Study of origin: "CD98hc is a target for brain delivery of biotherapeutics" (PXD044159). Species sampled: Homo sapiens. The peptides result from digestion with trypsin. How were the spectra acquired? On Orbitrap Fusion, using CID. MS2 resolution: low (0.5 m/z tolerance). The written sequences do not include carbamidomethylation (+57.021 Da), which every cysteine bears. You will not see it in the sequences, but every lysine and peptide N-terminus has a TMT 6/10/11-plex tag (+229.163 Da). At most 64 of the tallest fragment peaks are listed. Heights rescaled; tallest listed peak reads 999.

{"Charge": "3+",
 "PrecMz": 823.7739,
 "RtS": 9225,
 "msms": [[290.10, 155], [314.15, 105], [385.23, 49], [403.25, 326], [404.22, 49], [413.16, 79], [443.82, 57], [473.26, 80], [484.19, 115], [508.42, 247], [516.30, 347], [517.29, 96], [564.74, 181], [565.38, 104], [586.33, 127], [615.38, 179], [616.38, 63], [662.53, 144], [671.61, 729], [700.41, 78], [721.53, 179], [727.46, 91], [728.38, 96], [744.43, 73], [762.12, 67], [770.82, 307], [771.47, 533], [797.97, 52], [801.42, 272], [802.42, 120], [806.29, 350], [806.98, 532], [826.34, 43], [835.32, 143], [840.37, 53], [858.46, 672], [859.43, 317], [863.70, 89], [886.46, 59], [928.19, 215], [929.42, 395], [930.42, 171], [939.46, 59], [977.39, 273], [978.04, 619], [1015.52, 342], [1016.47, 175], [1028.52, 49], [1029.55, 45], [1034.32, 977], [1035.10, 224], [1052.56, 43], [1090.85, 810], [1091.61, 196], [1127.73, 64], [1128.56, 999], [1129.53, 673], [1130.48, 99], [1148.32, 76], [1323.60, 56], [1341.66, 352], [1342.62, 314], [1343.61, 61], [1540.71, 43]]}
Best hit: TAAINADELPTDVAGGEVLLDR - almost certain, 99%
Mods: only the fixed ones
Formula: C103[13C]4H178N27[15N]O38
Calculated mass: 2468.2961 Da
Precursor error: +1.5 ppm
Explained intensity: 82%
Bonds covered: 17 of 21
Taxon: Homo sapiens
Precursor neutral mass: 2468.300 Da
What each peak is:
290.10 y2
385.23 y3-H2O
403.25 y3
404.22 y3 isotope
443.82 b7^2
473.26 b3
508.42 b8^2
516.30 y4
517.29 y4 isotope
586.33 b4
615.38 y5
616.38 y5 isotope
662.53 y13-H2O^2
671.61 y13^2
700.41 b5
721.53 b12^2
728.38 y14^2
744.43 y6
762.12 b13-H2O^2
770.82 b13^2
771.47 b6
801.42 y7
802.42 y7 isotope
806.29 b14^2
835.32 b15^2
840.37 y8-H2O
858.46 y8
859.43 y8 isotope
863.70 b16^2
886.46 b7
928.19 b17^2
929.42 y9
930.42 y9 isotope
977.39 b18^2
1015.52 b8
1016.47 b8 isotope
1028.52 y10
1034.32 b19^2 or y20^2
1090.85 b20^2
1128.56 b9
1129.53 b9 isotope
1148.32 b21^2
1323.60 y13-H2O
1341.66 y13
1342.62 y13 isotope
1540.71 b13